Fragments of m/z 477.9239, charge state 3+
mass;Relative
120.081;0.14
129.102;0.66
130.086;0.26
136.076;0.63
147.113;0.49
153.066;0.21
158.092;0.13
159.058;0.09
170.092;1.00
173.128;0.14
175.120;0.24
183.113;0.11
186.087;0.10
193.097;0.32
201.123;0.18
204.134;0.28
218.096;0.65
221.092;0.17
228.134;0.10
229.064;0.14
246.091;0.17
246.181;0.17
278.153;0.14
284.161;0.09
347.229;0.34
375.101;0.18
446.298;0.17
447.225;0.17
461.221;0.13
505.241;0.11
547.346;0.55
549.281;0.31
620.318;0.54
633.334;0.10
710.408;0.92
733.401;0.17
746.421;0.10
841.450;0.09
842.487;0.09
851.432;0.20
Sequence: INAGTTQLKWDGK (very likely, 90%)
Formula: C63H102N18O20
Precursor error: -1.3 ppm
Intensity explained: 19%
Source protein: PEGA domain-containing protein (Ferpe_2034, H9UEY8)
Location: 255-267
Neutral mass: 1430.750 Da
Order not shown by the fragments: I1-N2, A3-Q7, W10-D11
Peak assignments:
ion	m/z
y1	147.11
y2	204.13
y4	505.24
y5	633.33
y6	746.42
b2	228.13
y1-18	129.10
y1-17	130.09

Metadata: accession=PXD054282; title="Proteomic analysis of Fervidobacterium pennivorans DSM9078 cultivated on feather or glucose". The sample was obtained from Fervidobacterium pennivorans DSM 9078. Sample details: strain: DSM 9078; genome: CP003260. Proteins were digested with trypsin. The mass spectrometer was Orbitrap Exploris 480.